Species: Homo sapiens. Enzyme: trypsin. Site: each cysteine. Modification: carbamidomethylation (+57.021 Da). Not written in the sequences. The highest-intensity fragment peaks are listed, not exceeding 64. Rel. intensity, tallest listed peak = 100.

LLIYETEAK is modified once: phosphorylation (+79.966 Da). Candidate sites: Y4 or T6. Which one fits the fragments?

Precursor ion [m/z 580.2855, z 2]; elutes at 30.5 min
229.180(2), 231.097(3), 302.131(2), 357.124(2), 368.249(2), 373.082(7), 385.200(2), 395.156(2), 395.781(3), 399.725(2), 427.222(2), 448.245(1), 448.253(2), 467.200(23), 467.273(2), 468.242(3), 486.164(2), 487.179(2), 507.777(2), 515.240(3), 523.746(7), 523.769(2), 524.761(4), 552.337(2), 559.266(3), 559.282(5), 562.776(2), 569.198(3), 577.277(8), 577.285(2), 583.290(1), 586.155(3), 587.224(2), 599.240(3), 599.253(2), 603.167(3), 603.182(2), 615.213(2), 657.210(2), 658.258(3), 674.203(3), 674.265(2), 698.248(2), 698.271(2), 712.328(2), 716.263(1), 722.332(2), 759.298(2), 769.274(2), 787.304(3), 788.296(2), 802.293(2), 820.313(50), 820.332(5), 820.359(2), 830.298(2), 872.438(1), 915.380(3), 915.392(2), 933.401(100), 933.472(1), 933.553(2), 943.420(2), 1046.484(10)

site: Y4 | peptide: LLIY(+79.97)ETEAK. The assignment to Y4 agrees with y4+ at 448.245, y5+ at 577.285 and b5+ at 712.328, while the assignment to T6 does not.

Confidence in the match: 99%
Marked peaks:
448.245: y4+
577.285: y5+
820.313: y6+
933.401: y7+
467.200: y7++
1046.484: y8+
523.746: y8++
583.290: b4+
712.328: b5+
559.266: y5-H2O+
915.380: y7-H2O+
231.097: internal ET
357.124: internal IY(+79.97)
373.082: internal Y(+79.97)E
486.164: internal IY(+79.97)E
599.253: internal LIY(+79.97)E
603.167: internal Y(+79.97)ETE